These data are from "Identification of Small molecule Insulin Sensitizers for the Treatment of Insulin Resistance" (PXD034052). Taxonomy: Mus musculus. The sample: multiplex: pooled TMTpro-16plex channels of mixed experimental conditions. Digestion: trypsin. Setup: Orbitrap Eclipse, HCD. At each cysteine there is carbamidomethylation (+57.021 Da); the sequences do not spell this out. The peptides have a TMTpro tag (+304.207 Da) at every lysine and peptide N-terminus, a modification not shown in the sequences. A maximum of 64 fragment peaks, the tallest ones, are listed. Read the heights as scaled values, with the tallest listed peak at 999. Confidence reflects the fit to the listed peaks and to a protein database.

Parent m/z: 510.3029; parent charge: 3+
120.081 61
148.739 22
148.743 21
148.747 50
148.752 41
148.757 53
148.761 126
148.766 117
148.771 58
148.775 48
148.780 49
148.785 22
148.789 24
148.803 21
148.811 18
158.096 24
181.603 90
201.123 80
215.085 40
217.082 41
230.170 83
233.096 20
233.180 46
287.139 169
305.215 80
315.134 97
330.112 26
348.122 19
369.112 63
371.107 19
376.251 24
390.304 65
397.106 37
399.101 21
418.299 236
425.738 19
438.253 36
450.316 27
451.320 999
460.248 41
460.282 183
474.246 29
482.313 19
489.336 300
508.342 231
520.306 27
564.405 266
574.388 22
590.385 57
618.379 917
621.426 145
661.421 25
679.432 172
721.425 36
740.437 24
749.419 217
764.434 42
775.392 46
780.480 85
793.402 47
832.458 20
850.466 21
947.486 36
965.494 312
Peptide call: IAEMTDIK
Match confidence: confident, 99%
Mass error: +2.7 ppm | Matched intensity: 62% | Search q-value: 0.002 | Taxon: Mus musculus | Residues whose order the peaks leave open: none
Assigned peaks: int. MT-H2O at 215.09, int. TD at 217.08, int. MT at 233.10, intact tag at 305.22, int. MTD-H2O at 330.11, int. MTD at 348.12, a1+ at 390.30, b1+ at 418.30, y1+ at 451.32, b2+ at 489.34, y2+ at 564.41, a3+ at 590.39, b3+ at 618.38, y3-H2O+ at 661.42, y3+ at 679.43, a4+ at 721.43, b4+ at 749.42, y4+ at 780.48, b5-H2O+ at 832.46, b5+ at 850.47, b6-H2O+ at 947.49, b6+ at 965.49